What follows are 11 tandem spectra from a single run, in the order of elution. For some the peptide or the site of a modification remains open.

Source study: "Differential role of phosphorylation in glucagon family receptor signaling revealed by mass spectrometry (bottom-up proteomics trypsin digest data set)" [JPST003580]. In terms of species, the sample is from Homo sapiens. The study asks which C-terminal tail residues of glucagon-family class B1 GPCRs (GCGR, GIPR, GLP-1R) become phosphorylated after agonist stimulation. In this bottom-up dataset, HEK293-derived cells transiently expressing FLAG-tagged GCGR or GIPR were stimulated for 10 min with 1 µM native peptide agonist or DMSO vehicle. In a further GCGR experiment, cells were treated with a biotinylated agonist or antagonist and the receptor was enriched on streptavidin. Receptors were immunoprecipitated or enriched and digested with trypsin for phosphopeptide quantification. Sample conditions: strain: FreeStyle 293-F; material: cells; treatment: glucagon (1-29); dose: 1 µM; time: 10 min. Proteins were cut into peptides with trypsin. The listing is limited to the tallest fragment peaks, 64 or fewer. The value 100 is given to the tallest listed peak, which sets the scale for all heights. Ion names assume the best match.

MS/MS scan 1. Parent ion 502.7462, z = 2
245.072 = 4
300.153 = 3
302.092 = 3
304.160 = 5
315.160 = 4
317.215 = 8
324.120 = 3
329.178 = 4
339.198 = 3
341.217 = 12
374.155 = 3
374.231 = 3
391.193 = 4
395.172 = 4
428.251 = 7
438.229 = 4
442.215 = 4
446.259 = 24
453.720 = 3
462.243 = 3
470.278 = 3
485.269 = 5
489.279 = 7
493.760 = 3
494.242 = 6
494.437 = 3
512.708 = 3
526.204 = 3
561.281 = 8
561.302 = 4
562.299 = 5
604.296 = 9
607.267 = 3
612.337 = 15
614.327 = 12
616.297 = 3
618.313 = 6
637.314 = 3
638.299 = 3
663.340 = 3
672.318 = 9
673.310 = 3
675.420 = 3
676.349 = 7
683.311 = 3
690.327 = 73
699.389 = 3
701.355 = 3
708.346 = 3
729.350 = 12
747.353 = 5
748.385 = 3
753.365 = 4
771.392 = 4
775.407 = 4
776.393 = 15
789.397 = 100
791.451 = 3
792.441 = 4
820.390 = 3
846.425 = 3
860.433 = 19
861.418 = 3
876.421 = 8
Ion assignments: int(AVE) 300.153, y3+ 317.215, y4-H2O+ 428.251, y4+ 446.259, y5+ 561.281, y6-H2O+ 672.318, y6+ 690.327, y7-H2O+ 771.392, y7+ 789.397, y8+ 860.433
Ranked matches:
* [Carbamidomethyl]-SAVEDEGLK 0.40

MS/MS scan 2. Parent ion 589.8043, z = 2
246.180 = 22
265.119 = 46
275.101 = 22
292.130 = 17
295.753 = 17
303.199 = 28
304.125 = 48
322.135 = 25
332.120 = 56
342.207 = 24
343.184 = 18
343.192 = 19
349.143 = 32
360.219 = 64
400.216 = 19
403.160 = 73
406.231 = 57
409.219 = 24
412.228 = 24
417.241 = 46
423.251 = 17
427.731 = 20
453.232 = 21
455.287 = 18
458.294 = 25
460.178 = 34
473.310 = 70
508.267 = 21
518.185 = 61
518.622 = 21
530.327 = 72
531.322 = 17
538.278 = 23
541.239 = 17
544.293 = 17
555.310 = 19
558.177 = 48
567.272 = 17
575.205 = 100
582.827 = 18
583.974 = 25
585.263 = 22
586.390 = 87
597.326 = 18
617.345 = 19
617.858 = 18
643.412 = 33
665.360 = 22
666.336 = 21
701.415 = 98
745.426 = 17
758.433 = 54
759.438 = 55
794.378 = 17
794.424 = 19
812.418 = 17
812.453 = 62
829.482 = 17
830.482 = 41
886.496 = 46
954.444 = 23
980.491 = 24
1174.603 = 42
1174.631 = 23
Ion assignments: y2+ 246.180, a2+ 322.135, b2-H2O+ 332.120, y6-H2O++ 342.207, y3-NH3+ 343.192, y3+ 360.219, y7-H2O++ 406.231, b3-H2O+ 460.178, y4+ 473.310, b4-H2O+ 575.205, y5+ 586.390, y6+ 701.415, y7-NH3+ 812.453, y7+ 829.482
Ranked matches:
* [Carbamidomethyl]-EYQDLLNVK 0.35
* E[Carbamidomethyl]YQDLLNVK 0.25
* EYQD[Carbamidomethyl]LLNVK 0.10
Same sequence; the site is what is uncertain.

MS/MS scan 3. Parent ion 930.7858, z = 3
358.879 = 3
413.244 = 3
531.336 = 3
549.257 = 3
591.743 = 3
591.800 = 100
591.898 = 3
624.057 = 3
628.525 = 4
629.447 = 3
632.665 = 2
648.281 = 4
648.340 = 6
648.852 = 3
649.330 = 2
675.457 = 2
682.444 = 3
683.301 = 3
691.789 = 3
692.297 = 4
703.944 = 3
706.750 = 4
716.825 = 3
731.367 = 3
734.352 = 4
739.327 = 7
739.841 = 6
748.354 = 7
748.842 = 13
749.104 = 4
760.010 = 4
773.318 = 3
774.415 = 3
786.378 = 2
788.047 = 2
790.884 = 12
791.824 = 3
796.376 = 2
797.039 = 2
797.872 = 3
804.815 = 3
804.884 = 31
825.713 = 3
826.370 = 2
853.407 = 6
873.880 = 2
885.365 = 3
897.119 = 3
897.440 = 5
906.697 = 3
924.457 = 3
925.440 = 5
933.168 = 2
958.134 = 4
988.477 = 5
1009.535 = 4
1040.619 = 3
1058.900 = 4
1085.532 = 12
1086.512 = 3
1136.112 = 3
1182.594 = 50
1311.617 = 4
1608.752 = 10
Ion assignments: b9++ 591.743, y10++ 591.800, b10++ 648.281, y11++ 648.340, b11++ 691.789, b12-H2O++ 739.327, b12-NH3++ 739.841, b12++ 748.354, b13-NH3++ 796.376, b13++ 804.884, b14++ 853.407, y8+ 988.477, y9+ 1085.532, y10+ 1182.594, b13+ 1608.752
Ranked matches:
* [Carbamidomethyl]-LYGDQC[Carbamidomethyl]HHNLSLLPPPTELVC[Carbamidomethyl]NR 0.25
* LYGDQC[Carbamidomethyl]H[Carbamidomethyl]HNLSLLPPPTELVC[Carbamidomethyl]NR 0.05
* LYGDQC[Carbamidomethyl]HH[Carbamidomethyl]NLSLLPPPTELVC[Carbamidomethyl]NR 0.05
Same sequence; the site is what is uncertain.

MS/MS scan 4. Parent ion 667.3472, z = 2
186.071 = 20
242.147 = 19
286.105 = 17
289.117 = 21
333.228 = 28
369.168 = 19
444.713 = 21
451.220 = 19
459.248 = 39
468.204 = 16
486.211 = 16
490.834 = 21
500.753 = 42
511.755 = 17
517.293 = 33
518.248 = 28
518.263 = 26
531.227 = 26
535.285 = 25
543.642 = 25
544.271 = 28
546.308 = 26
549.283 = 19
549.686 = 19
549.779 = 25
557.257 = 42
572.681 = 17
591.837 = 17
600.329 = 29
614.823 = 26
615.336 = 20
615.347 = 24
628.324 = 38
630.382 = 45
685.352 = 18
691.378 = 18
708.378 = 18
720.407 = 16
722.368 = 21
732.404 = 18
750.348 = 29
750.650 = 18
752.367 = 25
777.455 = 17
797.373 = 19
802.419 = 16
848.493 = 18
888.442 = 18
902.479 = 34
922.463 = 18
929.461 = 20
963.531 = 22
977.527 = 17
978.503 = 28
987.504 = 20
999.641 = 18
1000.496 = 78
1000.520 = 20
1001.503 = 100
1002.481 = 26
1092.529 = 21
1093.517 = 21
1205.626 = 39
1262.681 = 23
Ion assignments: b2+ 242.147, b4-H2O+ 468.204, b4+ 486.211, y5+ 517.293, b5+ 557.257, y6+ 630.382, y7+ 777.455, y8+ 848.493, b8+ 888.442, y9+ 963.531, y11+ 1205.626
Ranked matches:
* [Carbamidomethyl]-ALEDAFLAIDAK 0.70

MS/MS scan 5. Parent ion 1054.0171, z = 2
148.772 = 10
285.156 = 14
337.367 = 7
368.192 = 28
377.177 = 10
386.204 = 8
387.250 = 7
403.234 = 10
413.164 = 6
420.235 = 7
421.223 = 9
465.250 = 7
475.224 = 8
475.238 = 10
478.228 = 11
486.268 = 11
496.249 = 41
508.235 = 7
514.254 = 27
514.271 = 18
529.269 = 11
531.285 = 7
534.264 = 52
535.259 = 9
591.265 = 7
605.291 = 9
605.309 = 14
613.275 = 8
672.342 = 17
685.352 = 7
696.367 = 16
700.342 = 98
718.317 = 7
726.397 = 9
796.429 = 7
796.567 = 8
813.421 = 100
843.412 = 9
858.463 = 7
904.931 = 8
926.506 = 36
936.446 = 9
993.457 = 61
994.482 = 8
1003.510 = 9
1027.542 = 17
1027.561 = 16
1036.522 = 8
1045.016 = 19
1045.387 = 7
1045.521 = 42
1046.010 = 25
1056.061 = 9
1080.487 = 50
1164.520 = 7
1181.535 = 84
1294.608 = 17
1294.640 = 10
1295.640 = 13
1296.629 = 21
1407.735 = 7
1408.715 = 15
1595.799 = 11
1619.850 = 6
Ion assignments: no ion series assigned
Ranked matches: unassigned

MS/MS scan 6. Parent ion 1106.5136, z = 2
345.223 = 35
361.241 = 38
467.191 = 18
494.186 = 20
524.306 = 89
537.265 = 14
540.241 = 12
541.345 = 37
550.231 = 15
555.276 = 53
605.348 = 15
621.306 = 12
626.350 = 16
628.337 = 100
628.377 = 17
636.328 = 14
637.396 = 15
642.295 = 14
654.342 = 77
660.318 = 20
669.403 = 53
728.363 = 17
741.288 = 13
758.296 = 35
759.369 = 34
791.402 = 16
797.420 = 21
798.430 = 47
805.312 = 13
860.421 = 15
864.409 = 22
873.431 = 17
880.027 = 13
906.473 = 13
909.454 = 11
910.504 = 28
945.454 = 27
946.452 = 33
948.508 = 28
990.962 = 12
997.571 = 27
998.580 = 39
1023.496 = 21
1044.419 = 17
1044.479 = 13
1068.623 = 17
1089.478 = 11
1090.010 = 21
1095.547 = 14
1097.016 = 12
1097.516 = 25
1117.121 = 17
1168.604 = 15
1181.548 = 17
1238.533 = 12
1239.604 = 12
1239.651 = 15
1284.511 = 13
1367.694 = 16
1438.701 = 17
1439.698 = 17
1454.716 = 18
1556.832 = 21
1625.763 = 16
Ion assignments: y3+ 361.241, b4-H2O+ 467.191, y4+ 524.306, y5+ 637.396, b7+ 758.296, y6+ 797.420, y15++ 864.409, y7+ 910.504, b10+ 1044.419, p-H2O++ 1097.516, y9+ 1168.604, b12-H2O+ 1284.511, y11+ 1367.694, y12+ 1454.716
Ranked matches:
* SFSYTGDSQAQ[Deamidated]ELC[Carbamidomethyl]LYLTK 0.90
Modifications: deamidation on Q11 and carbamidomethylation on C14; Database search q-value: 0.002; Protein match: Gamma-tubulin complex component 2 (TUBGCP2, Q9BSJ2)

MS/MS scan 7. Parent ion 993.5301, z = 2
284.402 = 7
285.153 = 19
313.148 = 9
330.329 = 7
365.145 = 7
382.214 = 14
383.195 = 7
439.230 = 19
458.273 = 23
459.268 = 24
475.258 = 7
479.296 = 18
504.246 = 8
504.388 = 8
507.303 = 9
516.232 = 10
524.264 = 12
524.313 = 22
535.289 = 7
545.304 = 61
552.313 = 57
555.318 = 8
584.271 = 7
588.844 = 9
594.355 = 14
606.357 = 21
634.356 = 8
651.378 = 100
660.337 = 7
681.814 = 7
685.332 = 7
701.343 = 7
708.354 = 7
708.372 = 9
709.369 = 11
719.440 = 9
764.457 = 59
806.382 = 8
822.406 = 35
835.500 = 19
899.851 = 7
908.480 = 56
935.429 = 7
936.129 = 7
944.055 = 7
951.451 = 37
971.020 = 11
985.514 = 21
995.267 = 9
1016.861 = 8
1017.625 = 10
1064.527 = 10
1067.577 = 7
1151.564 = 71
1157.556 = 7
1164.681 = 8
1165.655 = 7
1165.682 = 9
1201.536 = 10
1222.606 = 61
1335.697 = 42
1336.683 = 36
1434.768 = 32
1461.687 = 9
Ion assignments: int(NGL) 285.153, int(NYS) 365.145, b3+ 382.214, b4+ 439.230, y4+ 458.273, y9-NH3++ 524.264, b5-NH3+ 535.289, y5+ 545.304, b5+ 552.313, b6-NH3+ 634.356, b6+ 651.378, y6+ 708.372, y13-NH3++ 709.369, b7+ 764.457, y7+ 822.406, b8+ 835.500, y17++ 908.480, y8+ 951.451, b10-H2O+ 1017.625, y9+ 1064.527, y10+ 1151.564, b11+ 1164.681, b11+ iso1 1165.682, y11+ 1222.606, y12+ 1335.697, y13+ 1434.768
Ranked matches:
* [Carbamidomethyl]-LPNGLVIASLENYSPVSR 0.90
Modifications: carbamidomethylation on the N-terminus; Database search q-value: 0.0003; Protein match: Cytochrome b-c1 complex subunit 2, mitochondrial (UQCRC2, P22695)

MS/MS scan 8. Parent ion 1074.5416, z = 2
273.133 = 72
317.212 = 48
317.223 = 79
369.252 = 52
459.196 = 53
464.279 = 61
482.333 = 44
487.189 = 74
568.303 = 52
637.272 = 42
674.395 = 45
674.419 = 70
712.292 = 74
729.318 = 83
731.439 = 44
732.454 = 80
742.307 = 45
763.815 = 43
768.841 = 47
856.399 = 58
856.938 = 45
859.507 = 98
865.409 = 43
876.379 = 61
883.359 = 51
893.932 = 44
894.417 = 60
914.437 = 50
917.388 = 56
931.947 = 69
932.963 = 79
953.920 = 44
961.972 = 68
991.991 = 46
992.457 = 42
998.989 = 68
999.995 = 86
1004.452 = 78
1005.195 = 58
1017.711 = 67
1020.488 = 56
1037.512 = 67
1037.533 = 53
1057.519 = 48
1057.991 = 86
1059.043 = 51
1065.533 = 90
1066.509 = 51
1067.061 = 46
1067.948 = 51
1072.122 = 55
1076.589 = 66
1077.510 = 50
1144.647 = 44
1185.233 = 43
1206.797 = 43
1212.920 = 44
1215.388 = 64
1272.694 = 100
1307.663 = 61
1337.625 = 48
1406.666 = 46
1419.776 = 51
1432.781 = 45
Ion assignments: a2+ 273.133, y3+ 317.223, a4+ 459.196, y4+ 464.279, b4+ 487.189, y6+ 674.419, b6+ 729.318, y7+ 731.439, y8+ 859.507, b7+ 876.379, b9+ 1004.452, p-H2O++ 1065.533, y11+ 1144.647, y13+ 1272.694, y14+ 1419.776
Ranked matches:
* [Carbamidomethyl]-GWGELEFGAGDLQGPLFGLK 0.35

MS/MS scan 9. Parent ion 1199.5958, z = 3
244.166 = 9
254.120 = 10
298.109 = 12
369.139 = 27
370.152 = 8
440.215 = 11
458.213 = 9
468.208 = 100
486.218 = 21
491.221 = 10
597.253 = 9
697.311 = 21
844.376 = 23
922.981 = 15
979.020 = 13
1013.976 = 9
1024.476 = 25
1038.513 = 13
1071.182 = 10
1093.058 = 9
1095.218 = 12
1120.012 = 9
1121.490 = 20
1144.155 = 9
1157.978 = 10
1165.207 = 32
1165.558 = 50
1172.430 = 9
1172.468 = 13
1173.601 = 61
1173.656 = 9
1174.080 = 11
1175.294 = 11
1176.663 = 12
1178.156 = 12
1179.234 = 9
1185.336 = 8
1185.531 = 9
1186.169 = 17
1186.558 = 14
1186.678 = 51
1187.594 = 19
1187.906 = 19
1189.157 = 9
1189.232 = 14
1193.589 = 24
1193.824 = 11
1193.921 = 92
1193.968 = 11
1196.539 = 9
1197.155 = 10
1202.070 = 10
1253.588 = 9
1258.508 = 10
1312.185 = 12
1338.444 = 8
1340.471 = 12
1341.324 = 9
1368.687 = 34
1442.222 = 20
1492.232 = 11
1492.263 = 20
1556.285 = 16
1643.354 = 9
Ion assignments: y2+ 244.166, b2-H2O+ 298.109, b3-H2O+ 369.139, b4-H2O+ 468.208, b4+ 486.218, b5-NH3+ 597.253, b6-H2O+ 697.311, b7-H2O+ 844.376, y18++ 979.020, b9-H2O+ 1121.490, p-H2O+++ 1193.589, p-NH3+++ 1193.921, y26++ 1492.263, y27++ 1556.285
Ranked matches:
* [Carbamidomethyl]-EEAVQTFNYLC[Carbamidomethyl]DLIESNHPIVLGPNNTNLPK 0.15
* EE[Carbamidomethyl]AVQTFNYLC[Carbamidomethyl]DLIESNHPIVLGPNNTNLPK 0.10
* E[Carbamidomethyl]EAVQTFNYLC[Carbamidomethyl]DLIESNHPIVLGPNNTNLPK 0.10
Same sequence; the site is what is uncertain.

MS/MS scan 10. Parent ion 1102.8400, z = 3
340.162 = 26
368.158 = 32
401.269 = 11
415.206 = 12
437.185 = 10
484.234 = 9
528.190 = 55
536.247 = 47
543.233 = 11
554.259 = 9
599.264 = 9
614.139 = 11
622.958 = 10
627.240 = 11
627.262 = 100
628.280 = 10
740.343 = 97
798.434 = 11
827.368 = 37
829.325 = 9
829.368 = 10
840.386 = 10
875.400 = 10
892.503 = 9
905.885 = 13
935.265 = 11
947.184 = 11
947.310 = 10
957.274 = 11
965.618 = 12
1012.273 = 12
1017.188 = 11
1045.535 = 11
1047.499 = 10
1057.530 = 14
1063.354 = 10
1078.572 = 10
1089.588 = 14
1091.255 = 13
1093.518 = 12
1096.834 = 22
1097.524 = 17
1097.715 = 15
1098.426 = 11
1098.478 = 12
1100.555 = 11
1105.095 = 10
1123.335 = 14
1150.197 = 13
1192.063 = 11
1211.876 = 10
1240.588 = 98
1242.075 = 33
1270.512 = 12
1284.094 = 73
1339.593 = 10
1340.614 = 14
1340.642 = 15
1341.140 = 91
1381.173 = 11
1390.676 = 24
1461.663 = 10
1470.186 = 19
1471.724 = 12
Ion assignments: a2+ 340.162, b2+ 368.158, b3+ 528.190, a4+ 599.264, b4+ 627.262, b5+ 740.343, b6+ 827.368, p-H2O+++ 1096.834, y21++ 1192.063, y11+ 1240.588, y23++ 1284.094, y24++ 1340.642, y25-H2O++ 1381.173, y26-NH3++ 1461.663, y26++ 1470.186
Ranked matches:
* [Carbamidomethyl]-FYC[Carbamidomethyl]VLSPEASEDDLNRLDSVAC[Carbamidomethyl]DVLFSK 0.40

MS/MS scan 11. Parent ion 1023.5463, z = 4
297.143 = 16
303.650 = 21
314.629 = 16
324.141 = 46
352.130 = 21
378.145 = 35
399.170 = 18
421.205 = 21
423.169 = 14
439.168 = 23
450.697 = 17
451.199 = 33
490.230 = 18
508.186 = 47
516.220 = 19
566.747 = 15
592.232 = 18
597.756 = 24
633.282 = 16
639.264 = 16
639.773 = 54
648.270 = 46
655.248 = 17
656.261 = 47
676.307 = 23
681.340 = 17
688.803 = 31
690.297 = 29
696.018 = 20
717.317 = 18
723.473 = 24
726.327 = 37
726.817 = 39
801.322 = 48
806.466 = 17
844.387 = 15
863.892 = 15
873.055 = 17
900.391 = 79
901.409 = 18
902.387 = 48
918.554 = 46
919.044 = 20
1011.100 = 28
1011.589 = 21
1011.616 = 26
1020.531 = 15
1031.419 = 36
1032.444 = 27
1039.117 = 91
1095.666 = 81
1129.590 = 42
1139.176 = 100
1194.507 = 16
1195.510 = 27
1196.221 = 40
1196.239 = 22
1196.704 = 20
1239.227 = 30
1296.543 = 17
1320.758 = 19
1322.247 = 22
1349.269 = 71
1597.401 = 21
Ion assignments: a2+ 324.141, b2+ 352.130, int(YTVG) 421.205, b3+ 439.168, b4-H2O+ 508.186, b5-H2O+ 655.248, b6+ 801.322, b7+ 900.391, y17++ 918.554, b8+ 1031.419, y20++ 1039.117, y21++ 1095.666, y22++ 1139.176, b9+ 1194.507, y24++ 1239.227, y25++ 1320.758, y26++ 1349.269
Ranked matches:
* [Carbamidomethyl]-MYSSFQVMYTVGYSLSLGALLLALAILGGLSKLHC[Carbamidomethyl]TR 0.25
* M[Carbamidomethyl]YSSFQVMYTVGYSLSLGALLLALAILGGLSKLHC[Carbamidomethyl]TR 0.10
Same sequence; the site is what is uncertain.